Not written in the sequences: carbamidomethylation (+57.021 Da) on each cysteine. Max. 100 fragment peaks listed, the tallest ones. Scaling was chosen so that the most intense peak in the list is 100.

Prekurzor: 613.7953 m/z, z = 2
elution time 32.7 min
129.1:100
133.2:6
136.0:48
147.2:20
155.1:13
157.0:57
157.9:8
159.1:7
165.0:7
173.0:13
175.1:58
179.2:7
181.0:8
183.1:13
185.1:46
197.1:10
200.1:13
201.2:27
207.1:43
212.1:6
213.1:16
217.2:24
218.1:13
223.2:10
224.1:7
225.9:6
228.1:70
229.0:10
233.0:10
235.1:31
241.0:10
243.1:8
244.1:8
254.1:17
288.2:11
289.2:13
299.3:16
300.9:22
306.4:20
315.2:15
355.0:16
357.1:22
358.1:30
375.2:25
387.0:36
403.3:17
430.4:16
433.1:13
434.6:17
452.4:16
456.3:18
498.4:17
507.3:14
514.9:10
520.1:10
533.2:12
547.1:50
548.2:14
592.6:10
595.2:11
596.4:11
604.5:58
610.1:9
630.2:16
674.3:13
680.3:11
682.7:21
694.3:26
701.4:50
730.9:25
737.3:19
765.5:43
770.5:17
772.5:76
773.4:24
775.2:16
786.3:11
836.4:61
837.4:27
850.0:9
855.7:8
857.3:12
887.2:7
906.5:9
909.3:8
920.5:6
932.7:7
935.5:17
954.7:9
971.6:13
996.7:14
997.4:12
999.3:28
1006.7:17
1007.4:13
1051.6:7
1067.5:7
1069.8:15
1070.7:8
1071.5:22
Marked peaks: 129.1 a2; 136.0 immonium Y; 157.0 b2; 175.1 y1; 200.1 a3; 228.1 b3; 244.1 y2-H2O; 375.2 y3; 533.2 b6; 547.1 y5; 548.2 y5 iso1; 604.5 parent-H2O++; 680.3 b7; 694.3 y6; 737.3 b8; 765.5 y7; 836.4 y8; 837.4 y8 iso1; 999.3 y9
ID: GVAYAAM[Oxidation]GDLSR
Estimated probability: 99%
Runners-up: -
PTMs: oxidation on M7
Chemical formula: C51H83N15O18S
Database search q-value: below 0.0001
Order taken from the database: G1-V2, L10-S11

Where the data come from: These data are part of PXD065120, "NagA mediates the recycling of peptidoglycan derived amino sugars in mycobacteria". The sample is from Mycolicibacterium smegmatis. Recorded for this sample: material: whole cells; medium: Middlebrook 7H9; time: mid-exponential phase (OD600 0.8); genotype: nagA deletion mutant. The sample was digested using trypsin. Mass spectrometer: Orbitrap Fusion. Expect fragment mass errors of up to 0.5 m/z.